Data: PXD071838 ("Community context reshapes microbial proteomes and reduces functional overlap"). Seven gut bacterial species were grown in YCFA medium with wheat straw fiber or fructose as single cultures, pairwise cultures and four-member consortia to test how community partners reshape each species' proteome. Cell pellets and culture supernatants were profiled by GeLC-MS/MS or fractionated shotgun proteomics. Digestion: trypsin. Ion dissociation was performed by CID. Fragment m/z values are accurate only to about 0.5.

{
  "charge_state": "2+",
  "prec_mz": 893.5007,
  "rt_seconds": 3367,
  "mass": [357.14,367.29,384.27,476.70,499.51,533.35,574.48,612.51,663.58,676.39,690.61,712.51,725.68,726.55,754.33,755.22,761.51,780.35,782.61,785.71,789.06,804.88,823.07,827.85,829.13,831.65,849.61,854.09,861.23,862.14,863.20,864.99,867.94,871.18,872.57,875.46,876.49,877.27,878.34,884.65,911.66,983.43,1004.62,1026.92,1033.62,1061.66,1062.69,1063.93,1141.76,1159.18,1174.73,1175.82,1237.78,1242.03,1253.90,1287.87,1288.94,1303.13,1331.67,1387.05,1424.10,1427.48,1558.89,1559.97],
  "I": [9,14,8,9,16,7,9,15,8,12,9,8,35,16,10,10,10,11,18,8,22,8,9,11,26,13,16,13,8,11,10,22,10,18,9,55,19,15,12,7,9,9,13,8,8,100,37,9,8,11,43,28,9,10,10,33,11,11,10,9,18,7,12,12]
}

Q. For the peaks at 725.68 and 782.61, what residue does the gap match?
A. The gap is 56.93, which matches glycine (G), residue mass 57.02.

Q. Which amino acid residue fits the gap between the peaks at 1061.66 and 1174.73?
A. It works out to 113.07, which fits leucine or isoleucine (L/I) (residue mass 113.08).

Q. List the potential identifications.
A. KVTAVLLGENVEGLTDK
Estimated probability: 99%

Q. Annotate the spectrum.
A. 533.35 = y5, 761.51 = y7, 875.46 = y8, 1004.62 = y9, 1061.66 = y10, 1174.73 = y11, 1287.87 = y12, 1558.89 = y15, 780.35 = y15 2+, 499.51 = b5, 612.51 = b6, 725.68 = b7, 782.61 = b8, 911.66 = b9, 1253.90 = b12, 712.51 = b14 2+, 884.65 = precursor-H2O 2+, 726.55 = b7 isotope, 876.49 = y8 isotope, 1062.69 = y10 isotope, 1175.82 = y11 isotope, 1288.94 = y12 isotope, 1559.97 = y15 isotope

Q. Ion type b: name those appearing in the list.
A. b5, b6, b7, b8, b9, b12 and b14.